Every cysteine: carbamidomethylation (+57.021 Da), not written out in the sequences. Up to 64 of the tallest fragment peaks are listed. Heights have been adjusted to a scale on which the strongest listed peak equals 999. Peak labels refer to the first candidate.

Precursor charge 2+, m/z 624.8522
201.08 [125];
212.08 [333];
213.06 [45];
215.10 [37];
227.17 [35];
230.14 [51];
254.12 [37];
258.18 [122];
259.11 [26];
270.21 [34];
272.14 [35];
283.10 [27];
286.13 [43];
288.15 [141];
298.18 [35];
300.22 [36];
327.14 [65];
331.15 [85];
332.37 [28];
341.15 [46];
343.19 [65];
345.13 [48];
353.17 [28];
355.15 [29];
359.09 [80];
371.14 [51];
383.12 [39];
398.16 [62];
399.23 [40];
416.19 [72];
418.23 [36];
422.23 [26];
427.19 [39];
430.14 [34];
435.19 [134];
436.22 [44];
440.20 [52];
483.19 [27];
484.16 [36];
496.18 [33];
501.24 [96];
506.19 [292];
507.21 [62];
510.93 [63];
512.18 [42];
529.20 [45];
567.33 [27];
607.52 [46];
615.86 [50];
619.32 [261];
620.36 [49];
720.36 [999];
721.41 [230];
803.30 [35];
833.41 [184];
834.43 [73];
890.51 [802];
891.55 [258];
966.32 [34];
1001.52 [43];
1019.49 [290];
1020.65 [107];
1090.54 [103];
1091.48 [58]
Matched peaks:
288.15 → y2 +LR
435.19 → y3 +F
506.19 → y4 +A
619.32 → y5 +L
720.36 → y6 +T
833.41 → y7 +I
890.51 → y8 +G
1019.49 → y9 +E
1090.54 → y10 +A
230.14 → b3 +ASA
359.09 → b4 +E
416.19 → b5 +G
529.20 → b6 +I
270.21 → y2-H2O
418.23 → y3-NH3
1001.52 → y9-H2O
212.08 → b3-H2O
341.15 → b4-H2O
398.16 → b5-H2O
331.15 → a4
501.24 → a6 or y9-H2O(2+)
615.86 → p-H2O(2+)
436.22 → y3 M+1
507.21 → y4 M+1
620.36 → y5 M+1
721.41 → y6 M+1
834.43 → y7 M+1
891.55 → y8 M+1
1020.65 → y9 M+1
1091.48 → y10 M+1
Match: ASAEGITLAFLR
Estimated confidence: almost certain, 99%
Calculated mass: 1247.6874 Da
Precursor mass error: +2.0 ppm
From protein: Uncharacterized protein YcbJ (ycbJ, P42242)
Taxon: Bacillus subtilis
Observed mass: 1247.690 Da
Order not fixed by the main ion series: A1-S2, L11-R12

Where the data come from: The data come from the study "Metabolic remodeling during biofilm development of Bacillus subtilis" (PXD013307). organism=Bacillus subtilis subsp. subtilis NCIB 3610 = ATCC 6051 = DSM 10. Recorded for this sample: strain: NCIB 3610; material: pellicle biofilm cells; time: 32 h. The digestion used trypsin. Acquired with HCD fragmentation. Fragment tolerance: 0.5 m/z.